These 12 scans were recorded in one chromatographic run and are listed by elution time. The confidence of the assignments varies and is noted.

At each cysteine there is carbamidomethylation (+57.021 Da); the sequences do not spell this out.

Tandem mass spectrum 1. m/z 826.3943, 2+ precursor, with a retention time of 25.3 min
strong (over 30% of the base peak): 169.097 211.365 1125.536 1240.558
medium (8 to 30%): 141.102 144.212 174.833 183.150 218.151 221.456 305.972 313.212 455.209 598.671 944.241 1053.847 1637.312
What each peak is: y2 +AK at 218.151, y9 at 1125.536, y10 +D at 1240.558, b2 +AP at 169.097, a2 at 141.102
Possible sequences:
1. APIEDDKKFCNDAK at M+1 (fairly confident)
Backbone bonds with an ion: 4 of 13
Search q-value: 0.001
Precursor neutral mass: 1650.774 Da (M+1 peak)

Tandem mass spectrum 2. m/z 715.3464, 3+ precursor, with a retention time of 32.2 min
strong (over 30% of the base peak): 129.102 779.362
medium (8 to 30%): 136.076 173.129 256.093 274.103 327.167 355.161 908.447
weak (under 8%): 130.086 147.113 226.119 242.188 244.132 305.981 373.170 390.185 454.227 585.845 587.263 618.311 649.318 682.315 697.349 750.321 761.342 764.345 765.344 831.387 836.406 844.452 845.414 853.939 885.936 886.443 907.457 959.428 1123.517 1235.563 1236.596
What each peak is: y1 +K at 147.113, y6 at 682.315, y7 +P at 779.362, y7(2+) at 390.185, y8 +K at 907.457, y8(2+) at 454.227, b3 +GDT at 274.103, b4 +V at 373.170, b6 +VD at 587.263, b9 +KDE at 959.428, b11 +YI at 1235.563, y1-H2O at 129.102, y1-NH3 at 130.086, y6-CH4SO at 618.311, y7-H2O at 761.342, b3-H2O at 256.093, b4-H2O at 355.161, b7-H2O at 697.349, Y immonium at 136.076
Possible sequences:
1. GDTVVDKDEYIKPGTTM(+15.99)EK at M+2 (fairly confident)
Backbone bonds with an ion: 8 of 18
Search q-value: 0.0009
Precursor neutral mass: 2143.017 Da (M+2 peak)

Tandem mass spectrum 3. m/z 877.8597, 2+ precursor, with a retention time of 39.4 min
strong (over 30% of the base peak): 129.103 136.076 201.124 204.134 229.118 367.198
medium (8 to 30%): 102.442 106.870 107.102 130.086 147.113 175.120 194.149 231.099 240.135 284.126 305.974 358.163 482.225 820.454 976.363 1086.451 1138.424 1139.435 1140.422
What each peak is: y1 +K at 147.113, y2 +G at 204.134, y3 +Y at 367.198, y4 +D at 482.225, y9 at 1138.424, b2 +DI at 229.118, b3 +E at 358.163, y1-H2O at 129.103, y1-NH3 at 130.086, a2 at 201.124, Y immonium at 136.076, y9 isotope at 1139.435
Possible sequences:
1. DIEEKYSDCMDYGK at M+2 (confident)
Backbone bonds with an ion: 7 of 13
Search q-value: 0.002
Precursor neutral mass: 1753.705 Da (M+2 peak)

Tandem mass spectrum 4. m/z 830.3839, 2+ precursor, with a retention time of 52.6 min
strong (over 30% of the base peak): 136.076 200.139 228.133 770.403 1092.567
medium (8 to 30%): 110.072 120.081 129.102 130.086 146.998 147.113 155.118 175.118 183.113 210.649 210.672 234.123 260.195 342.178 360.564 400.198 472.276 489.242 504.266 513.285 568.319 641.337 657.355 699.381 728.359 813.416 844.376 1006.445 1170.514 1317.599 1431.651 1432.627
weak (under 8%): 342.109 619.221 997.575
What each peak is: y1 +K at 147.113, y4 +DIE at 504.266, y5 +H at 641.337, y6 +S at 728.359, y8 +YD at 1006.445, b2 +NI at 228.133, b3 +N at 342.178, b4 +F at 489.242, y1-H2O at 129.102, y1-NH3 at 130.086, a2 at 200.139, H immonium at 110.072, F immonium at 120.081, Y immonium at 136.076
Possible sequences:
1. NINFYYDSHDIEK at M+2 (confident)
Backbone bonds with an ion: 8 of 12
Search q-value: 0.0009
Precursor neutral mass: 1658.753 Da (M+2 peak)

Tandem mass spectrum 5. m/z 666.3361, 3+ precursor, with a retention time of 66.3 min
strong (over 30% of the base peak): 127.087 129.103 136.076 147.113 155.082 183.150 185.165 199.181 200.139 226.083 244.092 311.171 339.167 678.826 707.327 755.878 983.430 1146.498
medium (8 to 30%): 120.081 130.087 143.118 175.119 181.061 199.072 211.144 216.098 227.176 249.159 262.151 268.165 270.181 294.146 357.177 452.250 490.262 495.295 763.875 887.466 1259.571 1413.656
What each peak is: y1 +K at 147.113, y4 +GYK at 495.295, y8 at 983.430, y9 +Y at 1146.498, y10 +I at 1259.571, y11(2+) +P at 678.826, y12 +G at 1413.656, y12(2+) at 707.327, y13(2+) +I at 763.875, b2 +EN at 244.092, b3 +I at 357.177, y1-H2O at 129.103, y1-NH3 at 130.087, b2-H2O at 226.083, b3-H2O at 339.167, b4-H2O at 452.250, a2 at 216.098, int(GP-CO) at 127.087, int(GP) at 155.082, int(PI-CO) at 183.150, int(II-CO) at 199.181, int(PI) at 211.144, int(II) at 227.176, int(IGP) at 268.165, Y immonium at 136.076
Possible sequences:
1. ENIIIGPIYDEEDGYKK at M+1 (confident)
Backbone bonds with an ion: 10 of 16
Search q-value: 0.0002
Precursor neutral mass: 1995.986 Da (M+1 peak)

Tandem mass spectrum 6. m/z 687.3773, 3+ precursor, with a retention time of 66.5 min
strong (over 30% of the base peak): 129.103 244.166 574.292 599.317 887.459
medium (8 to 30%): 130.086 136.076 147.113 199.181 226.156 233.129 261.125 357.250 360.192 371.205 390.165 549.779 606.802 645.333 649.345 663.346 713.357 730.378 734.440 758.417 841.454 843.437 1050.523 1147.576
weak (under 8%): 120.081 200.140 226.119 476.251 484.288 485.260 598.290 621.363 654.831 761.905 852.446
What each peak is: y1 +K at 147.113, y2 +P at 244.166, y3 +I at 357.250, y5 +TY at 621.363, y6 +L at 734.440, b3 +RVD at 371.205, b4 +L at 484.288, b5 +D at 599.317, b6 +N at 713.357, b7 +K at 841.454, b8(2+) +Q at 485.260, b9(2+) +E at 549.779, b10(2+) +N at 606.802, b11(2+) +I at 663.346, y1-H2O at 129.103, y1-NH3 at 130.086, y2-H2O at 226.156, b2-NH3(2+) at 120.081, b8-H2O(2+) at 476.251, b10-NH3(2+) at 598.290, b11-NH3(2+) at 654.831, b13-NH3(2+) at 761.905, b14-NH3(2+) at 843.437, Y immonium at 136.076
Possible sequences:
1. RVDLDNKQENILTYIPK at M+1 (confident)
Backbone bonds with an ion: 13 of 16
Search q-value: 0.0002
Precursor neutral mass: 2059.110 Da (M+1 peak)

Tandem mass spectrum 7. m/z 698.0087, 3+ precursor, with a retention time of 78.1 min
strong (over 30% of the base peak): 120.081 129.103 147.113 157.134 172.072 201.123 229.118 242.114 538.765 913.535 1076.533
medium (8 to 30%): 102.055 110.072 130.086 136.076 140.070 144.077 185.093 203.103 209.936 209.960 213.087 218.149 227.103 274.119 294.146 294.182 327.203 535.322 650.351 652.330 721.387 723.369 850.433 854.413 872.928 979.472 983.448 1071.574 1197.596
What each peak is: y1 +K at 147.113, y2 +F at 294.182, y6 at 652.330, y7 +A at 723.369, y8 +M at 854.413, y9 +E at 983.448, y11 +TI at 1197.596, y1-H2O at 129.103, y1-NH3 at 130.086, y16-NH3(2+) at 872.928, b2-H2O at 213.087, a1 at 102.055, a2 at 203.103, H immonium at 110.072, F immonium at 120.081
Possible sequences:
1. ETVEANLHTIEMAGSDVFK at M+1 (fairly confident)
Backbone bonds with an ion: 7 of 18
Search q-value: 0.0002
Precursor neutral mass: 2091.004 Da (M+1 peak)

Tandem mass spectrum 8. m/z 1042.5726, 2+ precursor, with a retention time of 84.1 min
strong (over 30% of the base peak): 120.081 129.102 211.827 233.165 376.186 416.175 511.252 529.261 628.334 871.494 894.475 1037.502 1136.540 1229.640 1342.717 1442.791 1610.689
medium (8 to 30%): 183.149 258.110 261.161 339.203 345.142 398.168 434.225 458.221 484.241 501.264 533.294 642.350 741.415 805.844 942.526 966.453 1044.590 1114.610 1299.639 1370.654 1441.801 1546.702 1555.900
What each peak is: y4 at 434.225, y5 +V at 533.294, y8 +PIQ at 871.494, y9 +A at 942.526, y11 +AT at 1114.610, y12 +D at 1229.640, y13 +I at 1342.717, y14 +V at 1441.801, b4 at 345.142, b5 +A at 416.175, b6 +I at 529.261, b7 +I at 642.350, b8 +V at 741.415, y1-H2O at 129.102, b5-H2O at 398.168, b6-H2O at 511.252, a6 at 501.264, int(DAA) at 258.110, int(PIQ) at 339.203
Possible sequences:
1. ASDAAIIVIDATAPIQVGTEK at M+1 (confident)
Backbone bonds with an ion: 11 of 20
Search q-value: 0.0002
Precursor neutral mass: 2083.131 Da (M+1 peak)

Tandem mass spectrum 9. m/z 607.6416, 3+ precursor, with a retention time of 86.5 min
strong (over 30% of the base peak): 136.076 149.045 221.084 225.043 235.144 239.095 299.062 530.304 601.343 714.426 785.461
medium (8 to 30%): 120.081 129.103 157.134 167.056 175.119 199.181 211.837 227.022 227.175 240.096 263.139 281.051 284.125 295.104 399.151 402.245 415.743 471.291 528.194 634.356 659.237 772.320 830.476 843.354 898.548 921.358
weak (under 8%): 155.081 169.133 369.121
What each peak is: y1 +R at 175.119, y4 +GGL at 402.245, y5 +Q at 530.304, y6 +A at 601.343, y7 +L at 714.426, y8 +A at 785.461, y9 +I at 898.548, b2 +VY at 263.139, b8 at 921.358, b7-H2O at 772.320, a2 at 235.144, int(PGE) at 284.125, int(PGED) at 399.151, int(PGEDE) at 528.194, int(PGEDEM) at 659.237, Y immonium at 136.076
Possible sequences:
1. VYPGEDEMIALAQGGLR at M+2 (confident)
Backbone bonds with an ion: 8 of 16
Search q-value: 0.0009
Precursor neutral mass: 1819.903 Da (M+2 peak)

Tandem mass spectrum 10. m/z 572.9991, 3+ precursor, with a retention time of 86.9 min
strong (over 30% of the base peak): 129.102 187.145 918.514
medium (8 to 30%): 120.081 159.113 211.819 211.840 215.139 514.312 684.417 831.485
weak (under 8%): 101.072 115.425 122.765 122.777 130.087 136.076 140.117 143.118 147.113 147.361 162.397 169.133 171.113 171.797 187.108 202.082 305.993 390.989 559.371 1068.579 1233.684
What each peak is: y1 +K at 147.113, y4 +PNR at 514.312, y6 +GL at 684.417, y7 +F at 831.485, y8 +S at 918.514, b2 +TI at 215.139, y1-H2O at 129.102, y1-NH3 at 130.087, a2 at 187.145, int(LG-CO) at 143.118, int(VS-CO) at 159.113, int(LG) at 171.113, int(VS) at 187.108, int(SN) at 202.082, F immonium at 120.081
Possible sequences:
1. TILGVSNISFGLPNRK at M+1 (fairly confident)
Backbone bonds with an ion: 6 of 15
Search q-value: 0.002
Precursor neutral mass: 1715.975 Da (M+1 peak)

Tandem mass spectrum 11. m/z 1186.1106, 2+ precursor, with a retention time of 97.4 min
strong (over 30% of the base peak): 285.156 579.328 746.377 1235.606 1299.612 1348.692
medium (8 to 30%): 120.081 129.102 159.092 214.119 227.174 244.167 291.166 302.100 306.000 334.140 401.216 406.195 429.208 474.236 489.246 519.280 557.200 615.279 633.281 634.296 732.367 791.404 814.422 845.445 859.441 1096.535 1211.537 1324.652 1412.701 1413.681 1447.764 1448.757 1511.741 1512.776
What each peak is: y5 at 579.328, y7 +PD at 791.404, y11 at 1299.612, y12 +L at 1412.701, y13 +V at 1511.741, b2 +IL at 227.174, b7 at 746.377, b8 +I at 859.441, y11-CH4SO at 1235.606, y12-CH4SO at 1348.692, y13-CH4SO at 1447.764, int(DEG) at 302.100, int(EGF) at 334.140, F immonium at 120.081, y13-CH4SO isotope at 1448.757
Possible sequences:
1. ILADEGFIVLPYM(+15.99)TPDLYAGR at M+1 (leaning)
Precursor neutral mass: 2370.207 Da (M+1 peak)

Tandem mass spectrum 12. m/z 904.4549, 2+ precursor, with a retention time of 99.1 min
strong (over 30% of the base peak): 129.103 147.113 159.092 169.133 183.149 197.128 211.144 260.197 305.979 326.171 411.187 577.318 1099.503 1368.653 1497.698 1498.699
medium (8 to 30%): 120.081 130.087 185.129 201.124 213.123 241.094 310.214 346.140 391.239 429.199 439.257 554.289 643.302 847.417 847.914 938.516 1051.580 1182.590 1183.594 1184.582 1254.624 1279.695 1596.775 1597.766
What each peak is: y1 +K at 147.113, y2 +L at 260.197, y3 +M at 391.239, y4 +W at 577.318, y7 +FTI at 938.516, y9 +ED at 1182.590, y11 +N(+0.98)A at 1368.653, y12 +E at 1497.698, y13 +V at 1596.775, y14(2+) +P at 847.417, b2 +LP at 211.144, b3 +V at 310.214, b4 +E at 439.257, b5 +N(+0.98) at 554.289, y1-H2O at 129.103, y1-NH3 at 130.087, b10-H2O at 1099.503, a2 at 183.149, int(PV-CO) at 169.133, int(PV) at 197.128, int(PVE) at 326.171, F immonium at 120.081, W immonium at 159.092, y14(2+) isotope at 847.914, y9 isotope at 1183.594, y12 isotope at 1498.699, y13 isotope at 1597.766
Possible sequences:
1. LPVEN(+0.98)AEDFTIWMLK at M+1 (fairly confident)
Backbone bonds with an ion: 11 of 14
Precursor neutral mass: 1806.895 Da (M+1 peak)

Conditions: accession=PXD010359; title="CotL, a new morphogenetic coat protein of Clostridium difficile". Sample origin: Clostridioides difficile 630. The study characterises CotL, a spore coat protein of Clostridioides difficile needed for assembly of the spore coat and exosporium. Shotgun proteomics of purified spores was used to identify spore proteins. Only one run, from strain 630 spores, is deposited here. Digest: trypsin. The fragmentation method was HCD, and the measurements were made on Q Exactive HF.